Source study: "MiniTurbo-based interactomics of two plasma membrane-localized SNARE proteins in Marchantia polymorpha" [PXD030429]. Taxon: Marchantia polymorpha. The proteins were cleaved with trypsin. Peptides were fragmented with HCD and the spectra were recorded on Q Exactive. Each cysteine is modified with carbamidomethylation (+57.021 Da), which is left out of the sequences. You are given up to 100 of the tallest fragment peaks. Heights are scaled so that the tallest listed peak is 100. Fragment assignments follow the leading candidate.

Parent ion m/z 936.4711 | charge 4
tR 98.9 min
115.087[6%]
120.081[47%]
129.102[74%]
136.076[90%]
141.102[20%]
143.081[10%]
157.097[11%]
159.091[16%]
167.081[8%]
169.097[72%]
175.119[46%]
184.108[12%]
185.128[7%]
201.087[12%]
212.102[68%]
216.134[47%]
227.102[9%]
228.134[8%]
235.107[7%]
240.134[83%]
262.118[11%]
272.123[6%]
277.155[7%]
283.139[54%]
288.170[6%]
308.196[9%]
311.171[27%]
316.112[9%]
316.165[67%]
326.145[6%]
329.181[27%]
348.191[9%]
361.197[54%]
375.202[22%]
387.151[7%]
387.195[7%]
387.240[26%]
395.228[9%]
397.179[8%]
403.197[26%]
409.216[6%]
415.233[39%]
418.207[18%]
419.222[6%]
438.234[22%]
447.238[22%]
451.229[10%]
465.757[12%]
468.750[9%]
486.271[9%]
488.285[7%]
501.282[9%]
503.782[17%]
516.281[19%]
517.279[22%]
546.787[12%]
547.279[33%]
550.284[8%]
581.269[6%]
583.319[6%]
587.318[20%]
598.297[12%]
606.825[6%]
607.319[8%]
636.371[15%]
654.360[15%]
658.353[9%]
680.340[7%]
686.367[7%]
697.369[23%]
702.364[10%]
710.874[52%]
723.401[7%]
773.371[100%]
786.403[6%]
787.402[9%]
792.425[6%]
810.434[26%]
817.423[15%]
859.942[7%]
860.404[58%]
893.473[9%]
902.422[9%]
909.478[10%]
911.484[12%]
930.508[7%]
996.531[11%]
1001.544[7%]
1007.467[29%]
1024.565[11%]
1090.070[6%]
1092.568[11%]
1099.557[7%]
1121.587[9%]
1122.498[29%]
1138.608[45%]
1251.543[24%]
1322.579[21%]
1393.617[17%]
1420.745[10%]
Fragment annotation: 175.119 y1; 361.197 y2; 547.279 y3; 773.371 y5; 860.404 y6; 1007.467 y7; 1122.498 y8; 1251.543 y9; 1322.579 y10; 1393.617 y11; 201.087 b2; 329.181 b3; 636.371 b6; 723.401 b7; 810.434 b8; 911.484 b9; 1024.565 b10; 1138.608 b11; 1420.745 b14; 710.874 b14 2+; 311.171 b3-H2O; 792.425 b8-H2O; 893.473 b9-H2O; 447.238 b9-H2O 2+; 503.782 b10-H2O 2+; 1121.587 b11-NH3; 702.364 b14-NH3 2+; 786.403 b16-NH3 2+; 859.942 b17-NH3 2+; 909.478 b18-NH3 2+; 115.087 AA-CO internal; 141.102 AP-CO internal; 143.081 AA internal; 169.097 AP internal; 184.108 NP-CO internal; 185.128 LA internal; 212.102 NP internal; 216.134 SK internal; 227.102 PE internal; 228.134 LN internal; 235.107 AY internal; 240.134 APA internal; 272.123 AAE internal; 277.155 YL internal; 283.139 PNA internal; 308.196 PPI internal; 316.112 AED internal; 316.165 PAF internal; 326.145 NPN internal; 348.191 AYL internal; 387.151 AAED internal; 395.228 PPIS internal; 403.197 PAAY internal; 415.233 PAFV internal; 451.229 PNAPA internal; 516.281 PAAYL internal; 583.319 PAFVPA internal; 587.318 PAAYLA internal; 598.297 PNAPAF internal; 120.081 F immonium; 136.076 Y immonium; 159.091 W immonium
Putative peptide: [+42.0106]-ASKPPISSTLNPNAPAFVPAAYLAAEDFSPEWWR (99%)
PTMs: acetylation on the N-terminus | Molecular formula: C175H252N42O50 | Calculated mass: 3741.8467 Da | Explained intensity: 77% | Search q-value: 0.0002 | Precursor neutral mass: 3741.855 Da